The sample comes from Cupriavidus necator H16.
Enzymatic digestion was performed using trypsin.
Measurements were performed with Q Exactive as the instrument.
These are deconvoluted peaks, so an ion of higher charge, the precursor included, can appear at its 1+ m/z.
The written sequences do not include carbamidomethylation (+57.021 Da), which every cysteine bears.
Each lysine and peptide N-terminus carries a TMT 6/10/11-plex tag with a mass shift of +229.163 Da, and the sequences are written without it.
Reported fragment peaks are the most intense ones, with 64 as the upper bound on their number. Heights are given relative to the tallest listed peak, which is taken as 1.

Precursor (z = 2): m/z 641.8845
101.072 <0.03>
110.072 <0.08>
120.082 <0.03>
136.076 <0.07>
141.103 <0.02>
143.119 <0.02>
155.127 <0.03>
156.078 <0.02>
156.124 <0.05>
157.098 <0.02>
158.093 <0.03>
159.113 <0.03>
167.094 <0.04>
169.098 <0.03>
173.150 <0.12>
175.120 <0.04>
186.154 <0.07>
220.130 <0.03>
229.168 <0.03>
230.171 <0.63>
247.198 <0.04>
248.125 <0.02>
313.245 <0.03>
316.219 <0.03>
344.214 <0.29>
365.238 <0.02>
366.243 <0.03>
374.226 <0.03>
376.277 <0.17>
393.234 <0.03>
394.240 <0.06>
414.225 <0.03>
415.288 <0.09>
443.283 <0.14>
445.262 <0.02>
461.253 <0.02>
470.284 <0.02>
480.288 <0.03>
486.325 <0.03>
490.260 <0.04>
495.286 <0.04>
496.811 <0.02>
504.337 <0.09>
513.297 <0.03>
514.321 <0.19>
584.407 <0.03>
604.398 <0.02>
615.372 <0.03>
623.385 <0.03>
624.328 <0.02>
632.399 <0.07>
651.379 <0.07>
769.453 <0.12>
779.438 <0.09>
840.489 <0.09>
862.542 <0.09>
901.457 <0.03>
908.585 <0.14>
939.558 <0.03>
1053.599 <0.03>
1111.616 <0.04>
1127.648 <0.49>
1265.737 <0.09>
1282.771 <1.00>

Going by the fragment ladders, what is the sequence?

The 2+ precursor at m/z 641.8845 corresponds to a neutral mass of 1281.754 Da.

y ladder (C-terminus first), start = water + proton (19.018):
y1 376.277: +357.259 = K(+229.16)
y2 504.337: +128.060 = Q
y3 632.399: +128.062 = Q
y4 769.453: +137.054 = H
y5 840.489: +71.036 = A
y6 939.558: +99.069 = V
Gap between the last y ion and the whole peptide (MH+): 343.20 = N with the terminal +229.16

b ladder (N-terminus first), start = proton (1.007):
b1 344.214: +343.207 = N with the terminal +229.16
b2 443.283: +99.069 = V
b3 514.321: +71.038 = A
b4 651.379: +137.058 = H
b5 779.438: +128.059 = Q
Mass difference, last b ion to MH+ minus H2O: 485.31 = a gap that could be K(+229.16) + Q

Result: NVAHQQK, 1281.756 Da (calculated).

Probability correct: 99%
Ion assignments:
376.277: y1
504.337: y2
632.399: y3
769.453: y4
840.489: y5
939.558: y6
470.284: y6²⁺
344.214: b1
443.283: b2
514.321: b3
651.379: b4
779.438: b5
615.372: y3-NH3
316.219: a1
415.288: a2
486.325: a3
623.385: a4
1282.771: precursor
101.072: imm. Q
110.072: imm. H
230.171: intact tag